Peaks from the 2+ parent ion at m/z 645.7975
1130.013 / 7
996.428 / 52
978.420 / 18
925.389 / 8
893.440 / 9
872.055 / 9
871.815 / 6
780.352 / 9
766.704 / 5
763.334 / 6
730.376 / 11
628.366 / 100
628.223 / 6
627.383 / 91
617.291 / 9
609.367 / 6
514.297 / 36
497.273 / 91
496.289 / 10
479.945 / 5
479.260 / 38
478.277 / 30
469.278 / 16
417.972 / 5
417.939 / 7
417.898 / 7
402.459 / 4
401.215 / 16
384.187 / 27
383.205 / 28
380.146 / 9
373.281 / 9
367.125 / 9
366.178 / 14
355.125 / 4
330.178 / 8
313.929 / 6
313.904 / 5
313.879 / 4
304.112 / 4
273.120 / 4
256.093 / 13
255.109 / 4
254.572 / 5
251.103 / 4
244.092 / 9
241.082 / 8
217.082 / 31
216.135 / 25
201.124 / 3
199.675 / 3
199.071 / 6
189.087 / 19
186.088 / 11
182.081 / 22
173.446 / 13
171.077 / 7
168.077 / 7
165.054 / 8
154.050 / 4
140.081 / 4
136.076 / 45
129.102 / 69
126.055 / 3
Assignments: 182.081 [y1+] | 217.082 [b2+] | 380.146 [b3+] | 925.389 [b8+] | 996.428 [b9+] | 893.440 [y8-H2O+] | 199.071 [b2-H2O+] | 978.420 [b9-H2O+] | 189.087 [a2+] | 304.112 [internal-SES] | 330.178 [internal-SNK] | 401.215 [internal-SNKA] | 136.076 [imm(Y)]
Candidates:
1. SEYSESNKAIY [firm, 98%]
PTMs: none
Molecular formula: C56H83N13O22
Calculated monoisotopic mass: 1289.5776 Da
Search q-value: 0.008
Protein match: Protein Lines homolog 1 (LINS1, Q8NG48)
Protein positions: 179-189
Organism: Homo sapiens
Measured neutral mass: 1289.580 Da
Stretches of unproven order: S1-E2, S4-K8

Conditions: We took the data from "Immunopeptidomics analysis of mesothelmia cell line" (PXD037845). This one is from Homo sapiens. Protease treatment was omitted before the peptides were measured. For these measurements the instrument was Orbitrap Fusion.